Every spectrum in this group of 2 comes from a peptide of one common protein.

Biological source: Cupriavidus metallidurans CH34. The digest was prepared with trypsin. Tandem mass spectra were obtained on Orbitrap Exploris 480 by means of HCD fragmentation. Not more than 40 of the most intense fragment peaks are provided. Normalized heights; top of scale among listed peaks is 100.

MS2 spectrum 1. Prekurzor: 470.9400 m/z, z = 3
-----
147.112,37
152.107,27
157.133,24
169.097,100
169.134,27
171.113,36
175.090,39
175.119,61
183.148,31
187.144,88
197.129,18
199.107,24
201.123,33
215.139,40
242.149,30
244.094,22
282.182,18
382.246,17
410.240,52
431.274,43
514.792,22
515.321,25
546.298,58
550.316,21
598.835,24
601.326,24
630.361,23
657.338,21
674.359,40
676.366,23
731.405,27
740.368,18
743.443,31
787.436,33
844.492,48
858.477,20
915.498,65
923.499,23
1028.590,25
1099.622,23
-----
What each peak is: y(1) +K (147.112), y(4) +AGR (431.274), y(5) +D (546.298), y(6) +Q (674.359), y(7) +L (787.436), y(8) +A (858.477), y(9) +G (915.498), y(10) +L (1028.590), y(10)^2+ (514.792), y(11) +A (1099.622), y(11)^2+ (550.316), y(12)^2+ +P (598.835), b(2) +LT (215.139), y(6)-17 (657.338), b(2)-18 (197.129), a(2) (187.144), internal PA (169.097), internal LG (171.113), internal TP (199.107), internal LQ (242.149), internal QD (244.094), internal PAL (282.182), internal PALGA (410.240)
Sequence: LTPALGALQDAGRK (confidence 0.99)

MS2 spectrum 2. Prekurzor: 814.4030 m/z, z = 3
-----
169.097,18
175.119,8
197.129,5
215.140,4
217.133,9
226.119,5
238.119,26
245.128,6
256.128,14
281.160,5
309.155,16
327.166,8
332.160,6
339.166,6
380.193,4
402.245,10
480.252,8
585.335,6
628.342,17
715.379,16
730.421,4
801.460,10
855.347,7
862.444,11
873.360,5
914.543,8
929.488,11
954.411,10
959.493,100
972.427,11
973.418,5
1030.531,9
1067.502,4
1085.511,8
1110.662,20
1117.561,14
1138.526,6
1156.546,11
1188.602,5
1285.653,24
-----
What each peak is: y(1) +R (175.119), y(4) +GGL (402.245), y(6) +PE (628.342), y(7) +S (715.379), y(8) +F (862.444), y(9) +P (959.493), y(9)^2+ (480.252), y(10) +A (1030.531), y(11) +S (1117.561), y(12) +A (1188.602), y(13) +P (1285.653), b(3) +AGP (226.119), b(10) (873.360), b(11) +V (972.427), b(12) +L (1085.511), b(13) +A (1156.546), b(5)-18 (380.193), b(10)-18 (855.347), b(11)-18 (954.411), b(12)-18 (1067.502), b(13)-18 (1138.526), internal PA (169.097), internal PF-28 (217.133), internal PAS-18 (238.119), internal PF (245.128), internal PAS (256.128), internal GPAT (327.166), internal PFS (332.160)
Sequence: AGPATSGDESVLAPASAPFSPEGGLR (confidence 0.98)

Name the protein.
Phosphogluconate dehydratase (edd, Q1LPJ5).

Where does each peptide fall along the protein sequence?
AGPATSGDESVLAPASAPFSPEGGLR (400-425), LTPALGALQDAGRK (494-507).

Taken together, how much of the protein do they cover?
That is 40 of 629 residues, so 6%.